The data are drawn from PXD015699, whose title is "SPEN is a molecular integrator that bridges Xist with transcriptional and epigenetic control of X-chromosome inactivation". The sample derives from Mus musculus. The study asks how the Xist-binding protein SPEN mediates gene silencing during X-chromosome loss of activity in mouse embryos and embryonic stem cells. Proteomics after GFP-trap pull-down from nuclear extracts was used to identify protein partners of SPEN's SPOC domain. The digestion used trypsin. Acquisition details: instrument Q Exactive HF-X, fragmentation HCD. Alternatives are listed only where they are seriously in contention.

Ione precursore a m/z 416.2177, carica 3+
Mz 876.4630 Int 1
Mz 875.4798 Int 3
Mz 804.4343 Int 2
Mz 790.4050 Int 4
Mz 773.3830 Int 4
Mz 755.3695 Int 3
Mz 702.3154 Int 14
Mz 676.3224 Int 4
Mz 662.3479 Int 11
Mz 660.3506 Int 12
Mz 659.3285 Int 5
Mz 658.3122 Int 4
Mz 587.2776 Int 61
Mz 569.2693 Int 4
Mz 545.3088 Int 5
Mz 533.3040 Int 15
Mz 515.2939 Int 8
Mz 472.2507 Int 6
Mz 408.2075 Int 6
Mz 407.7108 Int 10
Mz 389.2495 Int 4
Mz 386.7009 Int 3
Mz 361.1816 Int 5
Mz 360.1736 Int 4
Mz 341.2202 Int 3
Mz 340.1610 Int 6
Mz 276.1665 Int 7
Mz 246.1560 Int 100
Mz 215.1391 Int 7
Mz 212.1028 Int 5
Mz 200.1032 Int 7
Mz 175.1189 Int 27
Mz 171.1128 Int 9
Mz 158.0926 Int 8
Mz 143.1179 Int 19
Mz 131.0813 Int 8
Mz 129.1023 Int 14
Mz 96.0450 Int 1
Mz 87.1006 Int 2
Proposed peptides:
- GTAGAVQEGSITR (very high, 99%)
Precursor error: -0.0 ppm; Share of listed intensity explained: 29%; Bond coverage: 6 of 12; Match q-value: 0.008; Source protein: Nuclear receptor corepressor 1 (Ncor1, Q60974); Organism: Mus musculus; Precursor neutral mass: 1245.631 Da
Assignments: y1 175.1189, y5 533.3040, y6 662.3479, y5-H2O 515.2939, y1-NH3 158.0926, a2 131.0813, y2 276.1665, internal AGA 200.1032, b5-H2O 340.1610, y9-NH3^2 472.2507, b3-H2O 212.1028, y7 790.4050, y7-NH3 773.3830, y3 389.2495, y7-H2O^2 386.7009